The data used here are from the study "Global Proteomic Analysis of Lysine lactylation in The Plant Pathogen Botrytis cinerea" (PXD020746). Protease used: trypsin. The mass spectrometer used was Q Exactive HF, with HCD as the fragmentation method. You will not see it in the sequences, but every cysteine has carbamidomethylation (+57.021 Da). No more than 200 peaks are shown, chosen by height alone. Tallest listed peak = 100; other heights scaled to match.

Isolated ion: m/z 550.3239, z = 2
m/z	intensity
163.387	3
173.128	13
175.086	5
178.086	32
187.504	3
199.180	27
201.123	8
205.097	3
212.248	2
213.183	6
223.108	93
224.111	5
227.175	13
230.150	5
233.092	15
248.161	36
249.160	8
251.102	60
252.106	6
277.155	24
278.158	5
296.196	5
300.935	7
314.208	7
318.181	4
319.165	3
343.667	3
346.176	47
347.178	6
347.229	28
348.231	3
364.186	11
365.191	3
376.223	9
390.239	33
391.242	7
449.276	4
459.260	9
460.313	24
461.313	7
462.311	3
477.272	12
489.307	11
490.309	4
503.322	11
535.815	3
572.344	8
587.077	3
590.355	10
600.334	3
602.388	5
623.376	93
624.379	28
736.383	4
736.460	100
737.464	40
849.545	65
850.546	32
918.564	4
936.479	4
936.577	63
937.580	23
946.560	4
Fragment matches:
- y2, 248.161
- y3, 347.229
- y4, 460.313
- y5, 623.376
- y6, 736.460
- y7, 849.545
- y8, 936.577
- b2, 251.102
- b3, 364.186
- b4, 477.272
- y2-H2O, 230.150
- y8-H2O, 918.564
- b2-H2O, 233.092
- b3-H2O, 346.176
- b4-H2O, 459.260
- a2, 223.108
- a4, 449.276
- internal SI-CO, 173.128
- internal II-CO, 199.180
- internal SI, 201.123
- internal II, 227.175
- internal IY-CO, 249.160
- internal IY, 277.155
- internal SII-H2O, 296.196
- internal SII, 314.208
- internal YLV, 376.223
- internal IIY, 390.239
- internal IYLV, 489.307
- internal IIYL, 503.322
- a2 iso1, 224.111
- b2 iso1, 252.106
- internal IY iso1, 278.158
- b3-H2O iso1, 347.178
- y3 iso1, 348.231
- b3 iso1, 365.191
- internal IIY iso1, 391.242
- y4 iso1, 461.313
- internal IYLV iso1, 490.309
- y5 iso1, 624.379
- y6 iso1, 737.464
- y7 iso1, 850.546
- y8 iso1, 937.580
Proposed peptides:
1. YSIIYLVTK 99%
PTMs: none
Elemental formula: C54H86N10O14
Calculated mass: 1098.6325 Da
Mass error: +0.7 ppm
Matched intensity: 90%
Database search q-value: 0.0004